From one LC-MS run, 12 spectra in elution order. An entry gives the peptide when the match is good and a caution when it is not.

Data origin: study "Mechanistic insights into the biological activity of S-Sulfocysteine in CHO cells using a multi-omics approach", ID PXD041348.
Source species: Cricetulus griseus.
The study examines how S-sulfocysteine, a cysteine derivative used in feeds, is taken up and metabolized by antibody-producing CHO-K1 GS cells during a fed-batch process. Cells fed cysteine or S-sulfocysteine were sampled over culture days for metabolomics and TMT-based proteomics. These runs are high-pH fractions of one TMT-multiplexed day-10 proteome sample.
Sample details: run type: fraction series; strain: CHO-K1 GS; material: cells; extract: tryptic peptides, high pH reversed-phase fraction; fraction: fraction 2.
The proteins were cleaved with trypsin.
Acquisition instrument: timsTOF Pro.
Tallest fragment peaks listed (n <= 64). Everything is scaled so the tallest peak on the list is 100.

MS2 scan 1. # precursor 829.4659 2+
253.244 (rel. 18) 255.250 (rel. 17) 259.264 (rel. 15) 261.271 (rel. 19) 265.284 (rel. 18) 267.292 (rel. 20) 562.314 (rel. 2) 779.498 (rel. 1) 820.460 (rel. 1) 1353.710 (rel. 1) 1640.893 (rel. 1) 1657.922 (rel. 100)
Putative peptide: [+304.2071]-AADESTGSIAK[+304.2071], 60%; none of these, 40%
Annotation:
b3: 562.314
y5: 779.498
precursor-H2O++: 820.460
precursor: 1657.922

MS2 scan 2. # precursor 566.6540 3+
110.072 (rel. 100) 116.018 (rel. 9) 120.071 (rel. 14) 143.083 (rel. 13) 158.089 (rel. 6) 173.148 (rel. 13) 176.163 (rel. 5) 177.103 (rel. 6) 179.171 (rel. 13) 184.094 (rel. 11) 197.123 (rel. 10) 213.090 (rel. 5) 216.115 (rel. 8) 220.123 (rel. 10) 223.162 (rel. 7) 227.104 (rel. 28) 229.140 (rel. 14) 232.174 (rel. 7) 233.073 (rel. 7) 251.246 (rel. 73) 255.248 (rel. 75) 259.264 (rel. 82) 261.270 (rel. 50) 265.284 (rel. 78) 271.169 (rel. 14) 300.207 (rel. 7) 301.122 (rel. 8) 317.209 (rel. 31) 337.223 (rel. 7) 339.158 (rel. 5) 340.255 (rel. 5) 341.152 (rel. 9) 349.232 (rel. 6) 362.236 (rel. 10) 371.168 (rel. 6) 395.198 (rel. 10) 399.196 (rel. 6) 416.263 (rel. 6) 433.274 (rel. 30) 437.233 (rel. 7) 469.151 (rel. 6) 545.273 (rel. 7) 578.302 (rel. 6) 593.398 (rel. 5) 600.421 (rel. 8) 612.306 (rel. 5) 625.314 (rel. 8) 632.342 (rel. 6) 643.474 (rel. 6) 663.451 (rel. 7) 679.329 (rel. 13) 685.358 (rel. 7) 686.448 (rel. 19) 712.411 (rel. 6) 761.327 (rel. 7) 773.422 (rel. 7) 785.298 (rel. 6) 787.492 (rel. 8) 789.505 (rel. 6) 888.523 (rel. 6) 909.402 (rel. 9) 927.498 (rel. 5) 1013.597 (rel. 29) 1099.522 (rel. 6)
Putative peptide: [+304.2071]-QHDPETSVLIVR, 55%; none of these, 45%
Annotation:
imm(H): 110.072
y1-NH3: 158.089
b1: 433.274
b3: 685.358
y6: 686.448
y7: 787.492
y9: 1013.597
b7: 1099.522

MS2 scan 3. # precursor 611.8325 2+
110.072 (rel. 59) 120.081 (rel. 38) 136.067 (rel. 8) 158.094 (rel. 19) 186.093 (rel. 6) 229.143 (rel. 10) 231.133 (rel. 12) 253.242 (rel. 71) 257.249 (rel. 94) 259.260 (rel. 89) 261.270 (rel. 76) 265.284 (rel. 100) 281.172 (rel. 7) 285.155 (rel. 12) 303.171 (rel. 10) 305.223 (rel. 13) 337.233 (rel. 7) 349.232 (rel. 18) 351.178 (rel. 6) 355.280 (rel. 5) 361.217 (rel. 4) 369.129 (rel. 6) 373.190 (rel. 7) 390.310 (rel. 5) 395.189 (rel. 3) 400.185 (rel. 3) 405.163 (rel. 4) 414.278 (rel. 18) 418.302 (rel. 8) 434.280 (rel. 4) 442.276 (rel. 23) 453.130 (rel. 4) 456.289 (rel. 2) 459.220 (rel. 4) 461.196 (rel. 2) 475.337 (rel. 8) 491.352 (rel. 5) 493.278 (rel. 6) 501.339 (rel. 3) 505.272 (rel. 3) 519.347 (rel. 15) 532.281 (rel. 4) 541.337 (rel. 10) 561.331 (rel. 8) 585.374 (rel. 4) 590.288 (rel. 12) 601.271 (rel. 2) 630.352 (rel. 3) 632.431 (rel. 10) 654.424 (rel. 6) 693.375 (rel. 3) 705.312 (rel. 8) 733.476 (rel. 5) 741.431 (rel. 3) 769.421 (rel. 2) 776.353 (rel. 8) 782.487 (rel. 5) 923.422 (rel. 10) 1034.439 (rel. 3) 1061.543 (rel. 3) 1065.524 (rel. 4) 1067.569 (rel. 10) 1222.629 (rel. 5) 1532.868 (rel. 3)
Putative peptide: unknown

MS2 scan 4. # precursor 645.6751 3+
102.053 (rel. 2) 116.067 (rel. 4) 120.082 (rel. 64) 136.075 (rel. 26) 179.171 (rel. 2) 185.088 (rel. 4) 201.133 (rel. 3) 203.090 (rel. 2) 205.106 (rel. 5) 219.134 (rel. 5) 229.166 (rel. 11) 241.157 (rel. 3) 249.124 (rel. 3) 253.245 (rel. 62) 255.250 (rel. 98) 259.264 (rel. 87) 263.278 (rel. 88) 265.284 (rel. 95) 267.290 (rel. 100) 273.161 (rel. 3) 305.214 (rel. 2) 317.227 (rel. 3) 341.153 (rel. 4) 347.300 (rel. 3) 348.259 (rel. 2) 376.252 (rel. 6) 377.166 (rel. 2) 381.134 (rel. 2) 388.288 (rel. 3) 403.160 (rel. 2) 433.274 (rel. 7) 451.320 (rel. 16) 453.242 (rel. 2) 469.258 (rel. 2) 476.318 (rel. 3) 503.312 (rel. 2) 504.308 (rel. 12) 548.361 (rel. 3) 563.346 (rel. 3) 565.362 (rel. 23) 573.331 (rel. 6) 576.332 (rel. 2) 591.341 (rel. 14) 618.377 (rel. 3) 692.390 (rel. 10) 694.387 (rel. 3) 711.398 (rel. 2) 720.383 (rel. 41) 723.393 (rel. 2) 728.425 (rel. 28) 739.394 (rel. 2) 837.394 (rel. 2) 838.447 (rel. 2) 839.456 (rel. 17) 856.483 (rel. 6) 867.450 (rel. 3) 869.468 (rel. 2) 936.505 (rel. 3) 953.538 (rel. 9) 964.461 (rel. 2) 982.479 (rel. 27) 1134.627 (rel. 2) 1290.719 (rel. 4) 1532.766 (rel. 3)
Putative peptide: [+304.2071]-AGASEFDPQYNK[+304.2071], 99%
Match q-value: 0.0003
Specificity: one end was not made by the enzyme
Annotation:
imm(F): 120.082
imm(Y): 136.075
intact tag: 305.214
a1: 348.259
b1: 376.252
b2: 433.274
y1: 451.320
a3: 476.318
b3: 504.308
a4: 563.346
y2: 565.362
b4-H2O: 573.331
b4: 591.341
a5: 692.390
y3-NH3: 711.398
b5: 720.383
y3: 728.425
y4-NH3: 839.456
y4: 856.483
b6: 867.450
y5-NH3: 936.505
y5: 953.538
b7-H2O: 964.461
b7: 982.479

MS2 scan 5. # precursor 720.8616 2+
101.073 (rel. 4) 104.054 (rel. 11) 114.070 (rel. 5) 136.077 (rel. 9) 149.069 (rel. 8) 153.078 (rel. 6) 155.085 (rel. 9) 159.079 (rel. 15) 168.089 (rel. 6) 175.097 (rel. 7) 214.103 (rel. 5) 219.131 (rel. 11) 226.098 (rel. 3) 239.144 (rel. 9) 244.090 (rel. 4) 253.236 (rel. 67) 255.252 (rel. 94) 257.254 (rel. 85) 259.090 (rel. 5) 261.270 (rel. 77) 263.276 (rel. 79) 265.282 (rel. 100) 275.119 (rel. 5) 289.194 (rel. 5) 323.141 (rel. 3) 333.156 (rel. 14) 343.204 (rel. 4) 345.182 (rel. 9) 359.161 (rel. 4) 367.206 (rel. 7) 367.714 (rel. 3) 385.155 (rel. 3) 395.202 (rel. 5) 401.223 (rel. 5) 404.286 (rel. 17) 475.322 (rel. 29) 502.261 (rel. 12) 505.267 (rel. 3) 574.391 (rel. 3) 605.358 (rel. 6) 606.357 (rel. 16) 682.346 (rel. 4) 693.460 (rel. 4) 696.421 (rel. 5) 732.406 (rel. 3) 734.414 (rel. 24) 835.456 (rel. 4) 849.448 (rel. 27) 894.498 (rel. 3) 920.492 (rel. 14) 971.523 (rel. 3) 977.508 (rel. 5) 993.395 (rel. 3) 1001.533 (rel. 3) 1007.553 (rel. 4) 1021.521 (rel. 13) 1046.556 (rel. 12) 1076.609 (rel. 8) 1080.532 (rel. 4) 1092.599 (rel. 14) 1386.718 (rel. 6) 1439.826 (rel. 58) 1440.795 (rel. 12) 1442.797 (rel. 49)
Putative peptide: [+304.2071]-VAMQDATAQMA, 75%; none of these, 25%
Annotation:
imm(M): 104.054
b1: 404.286
b2: 475.322
b3: 606.357
b4: 734.414
b5: 849.448
b6: 920.492
b7: 1021.521

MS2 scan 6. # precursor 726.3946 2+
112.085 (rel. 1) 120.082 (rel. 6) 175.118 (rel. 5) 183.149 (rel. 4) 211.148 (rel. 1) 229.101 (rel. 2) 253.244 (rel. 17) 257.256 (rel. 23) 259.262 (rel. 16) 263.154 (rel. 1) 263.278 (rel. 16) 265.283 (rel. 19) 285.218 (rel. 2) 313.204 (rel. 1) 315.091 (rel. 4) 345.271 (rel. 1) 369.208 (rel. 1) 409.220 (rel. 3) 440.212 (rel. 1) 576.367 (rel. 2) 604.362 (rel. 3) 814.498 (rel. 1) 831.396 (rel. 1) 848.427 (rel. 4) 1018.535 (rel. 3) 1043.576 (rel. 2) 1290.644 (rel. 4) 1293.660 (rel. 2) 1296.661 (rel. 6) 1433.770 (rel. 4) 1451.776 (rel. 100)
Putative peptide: [+304.2071]-EGLPINDFSR, 85%; none of these, 15%
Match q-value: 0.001
Specificity: one end was not made by the enzyme
Annotation:
imm(F): 120.082
y1: 175.118
y3: 409.220
a3: 576.367
b3: 604.362
b5: 814.498
y7-NH3: 831.396
y7: 848.427
y9: 1018.535
b7: 1043.576
precursor: 1451.776

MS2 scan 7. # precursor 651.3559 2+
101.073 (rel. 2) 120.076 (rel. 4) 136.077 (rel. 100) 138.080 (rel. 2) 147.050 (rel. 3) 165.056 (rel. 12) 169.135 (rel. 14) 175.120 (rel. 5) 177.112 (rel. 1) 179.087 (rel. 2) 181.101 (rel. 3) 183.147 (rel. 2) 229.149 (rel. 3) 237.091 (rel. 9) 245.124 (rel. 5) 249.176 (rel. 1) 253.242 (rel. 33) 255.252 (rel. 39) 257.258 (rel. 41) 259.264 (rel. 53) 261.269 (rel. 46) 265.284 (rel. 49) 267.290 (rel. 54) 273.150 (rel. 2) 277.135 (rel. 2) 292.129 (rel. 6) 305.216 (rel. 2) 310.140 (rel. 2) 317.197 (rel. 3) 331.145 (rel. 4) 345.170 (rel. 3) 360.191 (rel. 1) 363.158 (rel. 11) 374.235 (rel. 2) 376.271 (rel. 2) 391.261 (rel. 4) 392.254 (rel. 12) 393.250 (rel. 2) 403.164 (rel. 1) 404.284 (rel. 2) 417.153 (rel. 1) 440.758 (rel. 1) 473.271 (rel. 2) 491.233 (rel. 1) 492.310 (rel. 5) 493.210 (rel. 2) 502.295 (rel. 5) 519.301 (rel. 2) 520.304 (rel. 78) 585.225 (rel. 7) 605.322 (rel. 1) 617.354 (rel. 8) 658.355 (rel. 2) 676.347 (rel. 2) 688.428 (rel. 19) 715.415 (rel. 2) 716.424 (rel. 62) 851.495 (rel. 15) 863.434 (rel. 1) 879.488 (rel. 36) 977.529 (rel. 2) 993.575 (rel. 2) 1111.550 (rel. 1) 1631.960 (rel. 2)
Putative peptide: [+304.2071]-SQPVYIQY, 99%
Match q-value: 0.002
Specificity: one end was not made by the enzyme
Annotation:
imm(Y): 136.077
y2-H2O: 292.129
intact tag: 305.216
y2: 310.140
internal PVY: 360.191
a2: 492.310
b2-H2O: 502.295
b2: 520.304
b3: 617.354
a4: 688.428
b4: 716.424
a5: 851.495
b5: 879.488

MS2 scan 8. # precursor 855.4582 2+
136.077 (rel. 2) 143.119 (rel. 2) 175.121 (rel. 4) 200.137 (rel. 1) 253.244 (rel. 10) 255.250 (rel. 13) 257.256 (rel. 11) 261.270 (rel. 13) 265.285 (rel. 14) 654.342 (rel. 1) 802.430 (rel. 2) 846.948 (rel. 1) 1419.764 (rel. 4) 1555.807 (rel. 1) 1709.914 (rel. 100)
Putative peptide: [+304.2071]-ALGLNIYEQNDR, 60%; none of these, 40%
Annotation:
imm(Y): 136.077
y1: 175.121
precursor-NH3++: 846.948
precursor: 1709.914

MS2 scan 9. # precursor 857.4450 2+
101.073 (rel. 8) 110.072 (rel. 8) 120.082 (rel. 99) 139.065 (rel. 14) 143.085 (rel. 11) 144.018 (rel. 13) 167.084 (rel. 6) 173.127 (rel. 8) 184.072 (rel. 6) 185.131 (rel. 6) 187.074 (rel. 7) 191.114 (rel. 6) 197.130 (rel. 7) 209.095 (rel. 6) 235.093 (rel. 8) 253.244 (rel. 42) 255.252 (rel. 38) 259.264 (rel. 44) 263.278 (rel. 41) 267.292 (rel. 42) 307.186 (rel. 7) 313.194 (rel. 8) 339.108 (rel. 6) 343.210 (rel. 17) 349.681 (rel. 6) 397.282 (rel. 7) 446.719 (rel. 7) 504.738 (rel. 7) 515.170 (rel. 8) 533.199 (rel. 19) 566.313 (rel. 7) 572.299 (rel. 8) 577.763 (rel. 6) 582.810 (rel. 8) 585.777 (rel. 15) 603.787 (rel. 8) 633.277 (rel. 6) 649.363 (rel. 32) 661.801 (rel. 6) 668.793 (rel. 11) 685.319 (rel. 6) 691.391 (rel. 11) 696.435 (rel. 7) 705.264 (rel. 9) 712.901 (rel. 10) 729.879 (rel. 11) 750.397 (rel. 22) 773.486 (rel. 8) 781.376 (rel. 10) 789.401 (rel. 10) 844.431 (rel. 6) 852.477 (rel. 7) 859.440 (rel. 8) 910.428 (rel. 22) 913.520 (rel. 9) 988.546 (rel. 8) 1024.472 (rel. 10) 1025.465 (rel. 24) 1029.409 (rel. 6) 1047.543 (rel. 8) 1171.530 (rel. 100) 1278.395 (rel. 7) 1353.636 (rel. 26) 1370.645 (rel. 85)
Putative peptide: [+304.2071]-EQSTC[+57.0215]NFQAIVI, 25%; none of these, 75%
Annotation:
imm(F): 120.082
y4-H2O: 397.282
b4: 750.397
b5: 910.428
b6: 1024.472
b7: 1171.530
b9: 1370.645

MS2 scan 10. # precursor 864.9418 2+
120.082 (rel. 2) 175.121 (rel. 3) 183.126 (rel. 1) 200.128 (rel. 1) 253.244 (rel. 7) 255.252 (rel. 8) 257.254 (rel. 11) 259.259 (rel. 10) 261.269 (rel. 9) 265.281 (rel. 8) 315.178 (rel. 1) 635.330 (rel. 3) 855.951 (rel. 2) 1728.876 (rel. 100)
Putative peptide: [+304.2071]-FVLDEADEMLSR, 60%; none of these, 40%
Annotation:
imm(F): 120.082
y1: 175.121
y5: 635.330
precursor-H2O++: 855.951
precursor: 1728.876

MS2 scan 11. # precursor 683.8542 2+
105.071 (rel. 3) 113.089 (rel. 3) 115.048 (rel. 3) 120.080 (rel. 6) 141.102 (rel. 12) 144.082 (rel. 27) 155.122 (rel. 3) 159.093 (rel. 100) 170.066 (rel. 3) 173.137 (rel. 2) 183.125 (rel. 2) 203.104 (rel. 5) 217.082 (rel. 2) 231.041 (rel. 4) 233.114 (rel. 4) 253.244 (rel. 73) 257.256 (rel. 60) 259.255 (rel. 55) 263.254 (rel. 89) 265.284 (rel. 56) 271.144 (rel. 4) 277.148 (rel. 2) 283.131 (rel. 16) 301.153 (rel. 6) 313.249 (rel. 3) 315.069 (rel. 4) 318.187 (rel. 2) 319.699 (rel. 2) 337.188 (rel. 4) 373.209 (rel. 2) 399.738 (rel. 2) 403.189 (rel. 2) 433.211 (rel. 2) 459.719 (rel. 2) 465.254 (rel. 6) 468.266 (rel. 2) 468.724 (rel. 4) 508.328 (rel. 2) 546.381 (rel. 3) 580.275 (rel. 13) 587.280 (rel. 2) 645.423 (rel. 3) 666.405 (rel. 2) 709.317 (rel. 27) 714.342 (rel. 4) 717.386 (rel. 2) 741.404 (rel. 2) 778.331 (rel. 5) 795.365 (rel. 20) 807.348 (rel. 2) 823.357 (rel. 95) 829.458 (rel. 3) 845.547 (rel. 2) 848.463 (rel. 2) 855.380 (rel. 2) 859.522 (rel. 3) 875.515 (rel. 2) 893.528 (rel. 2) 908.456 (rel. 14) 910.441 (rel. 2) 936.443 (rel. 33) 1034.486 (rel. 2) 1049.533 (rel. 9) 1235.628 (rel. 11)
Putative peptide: [+304.2071]-C[+57.0215]DENILWL, 99%
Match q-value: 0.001
Specificity: one end was not made by the enzyme
Annotation:
imm(W): 159.093
y2: 318.187
b1: 465.254
b2: 580.275
b3: 709.317
a4: 795.365
b4: 823.357
a5: 908.456
b5: 936.443
b6: 1049.533
b7: 1235.628

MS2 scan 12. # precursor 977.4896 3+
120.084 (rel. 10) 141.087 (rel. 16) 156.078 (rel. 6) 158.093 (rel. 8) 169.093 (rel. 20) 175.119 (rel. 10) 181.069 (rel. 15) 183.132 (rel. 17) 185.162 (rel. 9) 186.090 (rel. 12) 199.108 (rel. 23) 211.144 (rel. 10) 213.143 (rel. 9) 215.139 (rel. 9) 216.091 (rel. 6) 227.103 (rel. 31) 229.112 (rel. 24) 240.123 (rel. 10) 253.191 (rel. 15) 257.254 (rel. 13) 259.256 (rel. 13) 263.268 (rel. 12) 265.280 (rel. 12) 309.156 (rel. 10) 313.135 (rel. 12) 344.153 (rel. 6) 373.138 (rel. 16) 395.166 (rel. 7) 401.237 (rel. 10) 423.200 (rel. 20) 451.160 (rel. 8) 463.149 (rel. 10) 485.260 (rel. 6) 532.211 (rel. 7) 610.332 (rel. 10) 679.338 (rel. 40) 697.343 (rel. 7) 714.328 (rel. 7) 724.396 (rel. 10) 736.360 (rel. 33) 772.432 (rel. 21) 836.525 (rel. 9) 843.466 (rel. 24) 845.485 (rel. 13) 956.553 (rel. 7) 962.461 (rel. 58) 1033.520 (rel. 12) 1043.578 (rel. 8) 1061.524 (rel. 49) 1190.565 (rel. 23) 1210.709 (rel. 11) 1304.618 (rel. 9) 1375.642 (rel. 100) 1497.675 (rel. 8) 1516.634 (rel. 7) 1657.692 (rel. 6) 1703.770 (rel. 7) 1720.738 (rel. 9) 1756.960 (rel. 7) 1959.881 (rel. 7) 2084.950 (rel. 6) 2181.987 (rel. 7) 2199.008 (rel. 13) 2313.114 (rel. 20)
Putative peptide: [+304.2071]-DC[+57.0215]VGPEVENAC[+57.0215]ANPAAGTVILLENL, 90%
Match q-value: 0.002
Specificity: one end was not made by the enzyme
Annotation:
b3: 679.338
b4: 736.360
b6: 962.461
b7: 1061.524
b8: 1190.565
y12: 1210.709
b9: 1304.618
b10: 1375.642
b13: 1720.738
b16: 1959.881
b19-H2O: 2199.008